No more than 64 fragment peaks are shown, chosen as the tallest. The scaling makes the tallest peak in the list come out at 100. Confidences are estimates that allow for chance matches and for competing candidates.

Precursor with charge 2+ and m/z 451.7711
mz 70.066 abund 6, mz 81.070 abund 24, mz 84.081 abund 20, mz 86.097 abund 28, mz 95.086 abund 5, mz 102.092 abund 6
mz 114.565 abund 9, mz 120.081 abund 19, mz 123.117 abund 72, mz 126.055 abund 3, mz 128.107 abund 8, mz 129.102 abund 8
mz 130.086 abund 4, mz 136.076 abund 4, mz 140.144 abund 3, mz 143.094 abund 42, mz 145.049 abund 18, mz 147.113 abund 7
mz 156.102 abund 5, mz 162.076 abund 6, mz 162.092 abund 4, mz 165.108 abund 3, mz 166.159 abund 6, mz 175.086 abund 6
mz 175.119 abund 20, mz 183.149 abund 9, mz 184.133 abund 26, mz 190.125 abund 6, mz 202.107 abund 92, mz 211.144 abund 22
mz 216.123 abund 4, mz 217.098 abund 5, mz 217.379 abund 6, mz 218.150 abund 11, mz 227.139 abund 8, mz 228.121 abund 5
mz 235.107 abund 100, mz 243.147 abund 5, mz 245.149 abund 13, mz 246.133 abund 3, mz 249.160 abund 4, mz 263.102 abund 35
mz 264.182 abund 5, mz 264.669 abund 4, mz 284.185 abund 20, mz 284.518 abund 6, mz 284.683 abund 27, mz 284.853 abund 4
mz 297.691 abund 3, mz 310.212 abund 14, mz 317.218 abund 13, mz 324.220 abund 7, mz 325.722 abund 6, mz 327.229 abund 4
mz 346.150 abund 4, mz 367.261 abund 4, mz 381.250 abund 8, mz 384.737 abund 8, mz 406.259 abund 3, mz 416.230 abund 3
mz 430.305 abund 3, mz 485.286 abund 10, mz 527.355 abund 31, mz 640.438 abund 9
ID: DFLPLVAK
Match confidence: firm, 99%
Runners-up: none
PTMs: none
Formula: C44H71N9O11
Monoisotopic mass: 901.5273 Da
Precursor mass error: +0.4 ppm
Bond coverage: 6 of 7
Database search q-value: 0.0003
Protein's organism: Mus musculus
Precursor neutral mass: 901.528 Da
Annotated peaks: a2 235.11 | b2 263.10 | y5 527.36 | L/I immonium 86.10 | K-NH3 immonium 84.08 | F immonium 120.08 | int(PLV) 310.21 | y3 317.22 | y2 218.15 | y6 640.44 | int(PLVA) 381.25 | y1-H2O 129.10 | y1 147.11 | P immonium 70.07 | y5++ 264.18 | y1-NH3 130.09 | y4 430.31

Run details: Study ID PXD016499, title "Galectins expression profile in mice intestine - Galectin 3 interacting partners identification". The sample was sourced from Mus musculus. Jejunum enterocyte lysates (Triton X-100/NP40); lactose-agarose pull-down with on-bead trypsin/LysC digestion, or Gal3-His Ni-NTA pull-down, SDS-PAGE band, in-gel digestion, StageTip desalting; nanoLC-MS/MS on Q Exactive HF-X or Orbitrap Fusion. The sample: strain: C57BL/6; material: jejunum enterocytes. The digesting enzyme was trypsin. The fragmentation method was HCD.